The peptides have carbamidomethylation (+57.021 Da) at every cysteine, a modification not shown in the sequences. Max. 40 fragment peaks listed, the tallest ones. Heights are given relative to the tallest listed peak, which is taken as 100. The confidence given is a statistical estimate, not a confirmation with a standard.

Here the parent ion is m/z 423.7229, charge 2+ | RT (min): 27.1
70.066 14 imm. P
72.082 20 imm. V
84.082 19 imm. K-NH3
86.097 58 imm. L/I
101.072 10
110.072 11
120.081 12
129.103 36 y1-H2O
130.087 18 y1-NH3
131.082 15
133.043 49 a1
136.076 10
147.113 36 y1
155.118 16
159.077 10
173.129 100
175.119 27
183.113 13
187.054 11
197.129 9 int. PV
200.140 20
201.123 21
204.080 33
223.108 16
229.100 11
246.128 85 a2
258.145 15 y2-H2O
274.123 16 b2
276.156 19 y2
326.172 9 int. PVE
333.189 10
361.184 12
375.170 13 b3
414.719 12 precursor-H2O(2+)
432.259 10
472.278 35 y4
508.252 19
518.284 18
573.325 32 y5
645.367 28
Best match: CLTPVEK
Confidence: confident, 99%
Molecular formula: C36H63N9O12S; Calculated monoisotopic mass: 845.4317 Da; Mass error: -0.5 ppm; Backbone bonds with an ion: 4 of 6; Protein's organism: Ectocarpus siliculosus; Order not fixed by the main ion series: C1-L2, P4-V5

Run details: Derived from Ectocarpus siliculosus. Recorded for this sample: strain: Ec32; material: histones from isolated nuclei; extract: acid-extracted histones, SDS-PAGE gel band, protease digest. Proteins were subjected to digestion with trypsin. Instrument used: Q Exactive HF-X. Fragmentation used: HCD.